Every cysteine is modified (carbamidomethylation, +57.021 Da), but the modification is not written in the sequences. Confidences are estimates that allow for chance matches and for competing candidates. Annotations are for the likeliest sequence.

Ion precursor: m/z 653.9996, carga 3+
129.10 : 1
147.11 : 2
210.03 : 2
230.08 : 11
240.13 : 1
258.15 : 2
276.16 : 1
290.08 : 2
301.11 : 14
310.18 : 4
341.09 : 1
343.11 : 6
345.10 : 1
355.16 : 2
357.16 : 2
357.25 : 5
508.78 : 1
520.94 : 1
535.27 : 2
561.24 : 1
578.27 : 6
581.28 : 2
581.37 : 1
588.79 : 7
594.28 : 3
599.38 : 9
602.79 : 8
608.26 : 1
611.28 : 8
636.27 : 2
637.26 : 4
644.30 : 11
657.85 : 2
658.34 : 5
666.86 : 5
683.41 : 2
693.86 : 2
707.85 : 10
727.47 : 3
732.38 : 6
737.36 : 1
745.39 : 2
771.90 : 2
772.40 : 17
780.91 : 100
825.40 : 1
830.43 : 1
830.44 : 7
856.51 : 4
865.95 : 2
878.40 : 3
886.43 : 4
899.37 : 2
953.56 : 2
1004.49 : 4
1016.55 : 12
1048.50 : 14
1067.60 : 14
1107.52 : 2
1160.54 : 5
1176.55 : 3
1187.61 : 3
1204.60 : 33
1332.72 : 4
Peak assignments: y1 +K at 147.11; y3 +PL at 357.25; y6 +PTQ at 683.41; y8 +NR at 953.56; y9 +N at 1067.60; y11 +QH at 1332.72; y11²⁺ at 666.86; y12²⁺ +M at 732.38; y13²⁺ +P at 780.91; y14²⁺ +V at 830.44; y15²⁺ +A at 865.95; b2 +DN at 230.08; b3 +A at 301.11; b10²⁺ at 561.24; y1-H2O at 129.10; y11-H2O²⁺ at 657.85; y11-NH3²⁺ at 658.34; y13-H2O²⁺ at 771.90; y13-NH3²⁺ at 772.40; int. PMQ at 357.16; int. PMQHN at 608.26
Potential peptides:
1) DNAVPMQHNNRPTQPLK	0.99
Mods: none
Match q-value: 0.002
Neutral mass: 1958.977 Da
Order not fixed by the main ion series: D1-N2, Q7-H8, P12-Q14, P15-L16

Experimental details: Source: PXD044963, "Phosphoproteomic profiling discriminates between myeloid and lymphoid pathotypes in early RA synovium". organism=Homo sapiens. The sample: material: synovial tissue biopsy; clinical group: rheumatoid arthritis, myeloid pathotype; treatment: none (treatment-naive); extract: total proteome. Proteolysis was carried out with trypsin. The experiment used Q Exactive as its mass spectrometer.